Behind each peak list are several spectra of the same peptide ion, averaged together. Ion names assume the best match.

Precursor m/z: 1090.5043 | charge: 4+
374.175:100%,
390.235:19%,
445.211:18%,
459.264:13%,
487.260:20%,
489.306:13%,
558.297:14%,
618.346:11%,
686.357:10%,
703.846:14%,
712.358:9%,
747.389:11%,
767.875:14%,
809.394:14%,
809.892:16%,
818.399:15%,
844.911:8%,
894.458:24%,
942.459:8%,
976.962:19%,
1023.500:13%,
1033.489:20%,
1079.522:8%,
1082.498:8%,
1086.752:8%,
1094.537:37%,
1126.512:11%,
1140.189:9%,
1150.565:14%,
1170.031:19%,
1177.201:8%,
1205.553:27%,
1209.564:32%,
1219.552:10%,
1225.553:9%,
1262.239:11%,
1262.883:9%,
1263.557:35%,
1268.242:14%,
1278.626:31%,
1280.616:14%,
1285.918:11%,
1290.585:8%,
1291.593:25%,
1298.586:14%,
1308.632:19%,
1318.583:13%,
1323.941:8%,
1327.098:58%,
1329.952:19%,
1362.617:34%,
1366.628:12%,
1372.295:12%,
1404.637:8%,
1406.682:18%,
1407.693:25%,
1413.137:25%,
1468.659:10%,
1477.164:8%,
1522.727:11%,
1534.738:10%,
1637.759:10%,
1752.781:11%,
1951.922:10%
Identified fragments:
m/z 390.235: y3
m/z 489.306: y4
m/z 618.346: y5
m/z 747.389: y6
m/z 894.458: y7
m/z 1023.500: y8
m/z 1094.537: y9
m/z 1209.564: y10
m/z 1308.632: y11
m/z 1407.693: y12
m/z 1522.727: y13
m/z 1637.759: y14
m/z 1752.781: y15
m/z 1951.922: y17
m/z 1033.489: y18++
m/z 1126.512: y20++
m/z 1170.031: y21++
m/z 1205.553: y22++
m/z 1298.586: y24++
m/z 1327.098: y25++
m/z 1362.617: y26++
m/z 1413.137: y27++
m/z 1477.164: y28++
m/z 1291.593: y36+++
m/z 1372.295: y38+++
m/z 374.175: b3
m/z 487.260: b4
m/z 558.297: b5
m/z 686.357: b6
m/z 1079.522: b9
m/z 1150.565: b10
m/z 1278.626: b11
m/z 1406.682: b12
m/z 703.846: b12++
m/z 1534.738: b13
m/z 767.875: b13++
m/z 818.399: b14++
m/z 1323.941: b37+++
m/z 1366.628: b38+++
m/z 1318.583: y25-NH3++
m/z 1404.637: y27-NH3++
m/z 1468.659: y28-NH3++
m/z 809.394: b14-H2O++
m/z 809.892: b14-NH3++
m/z 844.911: b15-H2O++
m/z 459.264: a4
m/z 445.211: internal-MEIA
Candidates, best first:
- LMEIAQQQHAQQQTAGADASAN[+0.9840]NAKDDDVVDAEFEEVKDK (fair)
- LMEIAQQQHAQQQTAGADASANN[+0.9840]AKDDDVVDAEFEEVKDK (speculative)

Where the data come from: Sample from Escherichia coli. Precursor fragmentation: HCD.